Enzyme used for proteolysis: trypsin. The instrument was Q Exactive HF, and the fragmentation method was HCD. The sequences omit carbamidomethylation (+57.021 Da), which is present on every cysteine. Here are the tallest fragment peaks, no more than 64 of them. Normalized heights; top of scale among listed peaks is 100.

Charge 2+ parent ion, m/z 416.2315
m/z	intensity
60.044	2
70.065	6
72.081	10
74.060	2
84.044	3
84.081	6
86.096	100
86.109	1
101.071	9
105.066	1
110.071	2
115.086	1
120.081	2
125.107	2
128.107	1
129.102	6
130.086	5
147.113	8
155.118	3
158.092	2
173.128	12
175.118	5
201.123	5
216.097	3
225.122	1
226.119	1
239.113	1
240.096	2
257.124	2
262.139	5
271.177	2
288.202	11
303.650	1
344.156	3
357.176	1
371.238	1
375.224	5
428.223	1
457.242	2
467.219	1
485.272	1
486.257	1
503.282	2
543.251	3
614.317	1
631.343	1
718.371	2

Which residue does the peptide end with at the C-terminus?
Lysine, i.e. K.

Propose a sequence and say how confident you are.
  LSQQLDK (confident)

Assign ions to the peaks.
86.096 (Imm-L/I), 173.128 (a2), 101.071 (Imm-Q), 147.113 (y1), 129.102 (y1-H2O), 84.081 (Imm-K-NH3), 262.139 (y2), 375.224 (y3), 201.123 (b2), 130.086 (y1-NH3), 84.044 (Imm-Q-NH3), 216.097 (internal-SQ), 344.156 (internal-SQQ), 60.044 (Imm-S), 718.371 (y6), 257.124 (internal-QQ), 503.282 (y4), 457.242 (b4), 486.257 (y4-NH3), 614.317 (y5-NH3), 357.176 (internal-QLD), 631.343 (y5), 485.272 (y4-H2O)

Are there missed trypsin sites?
No missed sites.

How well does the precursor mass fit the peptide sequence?
-1.6 ppm, based on a calculated m/z of 416.2322.

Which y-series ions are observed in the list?
y1, y2, y3, y4, y5 and y6.